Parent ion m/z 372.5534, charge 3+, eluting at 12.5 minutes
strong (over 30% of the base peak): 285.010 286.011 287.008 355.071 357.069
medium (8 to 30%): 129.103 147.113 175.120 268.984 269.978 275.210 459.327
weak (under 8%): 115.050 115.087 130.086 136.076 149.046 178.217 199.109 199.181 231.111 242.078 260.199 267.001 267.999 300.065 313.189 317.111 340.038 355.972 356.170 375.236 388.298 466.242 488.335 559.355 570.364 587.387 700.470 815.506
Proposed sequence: VGGSDLQALKK
Assignment confidence: almost certain, 99%
Not ruled out: n/a
Mods: none
Intensity explained: 16%
Bond coverage: 7 of 10
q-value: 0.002
Neutral mass: 1114.638 Da
Peptide ends: one end was not made by the enzyme
Peak annotations: 129.103: a2; 130.086: y1-NH3; 147.113: y1; 275.210: y2; 388.298: y3; 459.327: y4; 570.364: y5-NH3; 587.387: y5; 700.470: y6; 815.506: y7

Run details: Organism: Pyropia haitanensis. Recorded for this sample: material: thalli; treatment: hydrated (control). Proteins were digested with trypsin. The spectra come from Orbitrap Fusion Lumos, and fragmentation was by HCD.